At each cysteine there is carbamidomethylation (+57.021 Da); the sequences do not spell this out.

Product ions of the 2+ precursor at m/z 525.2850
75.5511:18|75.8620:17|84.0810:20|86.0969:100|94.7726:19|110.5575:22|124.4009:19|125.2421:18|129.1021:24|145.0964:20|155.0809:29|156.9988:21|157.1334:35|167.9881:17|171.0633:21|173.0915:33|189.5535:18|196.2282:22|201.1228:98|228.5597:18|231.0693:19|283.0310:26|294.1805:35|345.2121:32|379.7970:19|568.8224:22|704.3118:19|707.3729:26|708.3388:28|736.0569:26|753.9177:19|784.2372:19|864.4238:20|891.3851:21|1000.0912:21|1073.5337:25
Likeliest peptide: ATAVLNGEFK
P(correct): 0.90
Runners-up: none close
Modifications: none
Molecular formula: C47H76N12O15
Calculated monoisotopic mass: 1048.5553 Da
Error: +0.1 ppm
Explained intensity: 30%
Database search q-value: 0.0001
Source protein: Thioredoxin-dependent peroxide reductase, mitochondrial (PRDX3, A0A671XM95)
Residues the ladder does not order: A1-T2, A3-V4, L5-E8, F9-K10
Marked peaks: 86.0969 imm L/I; 294.1805 y2; 173.0915 b2; 155.0809 b2-H2O; 707.3729 y6; 129.1021 y1-H2O; 84.0810 imm K-NH3; 145.0964 a2

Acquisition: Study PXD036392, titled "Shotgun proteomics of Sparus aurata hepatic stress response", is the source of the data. Taxonomy: Sparus aurata. Sample details: material: liver; trial: hypoxia; time: 48 h. Proteolysis: trypsin. Instrument used: Q Exactive.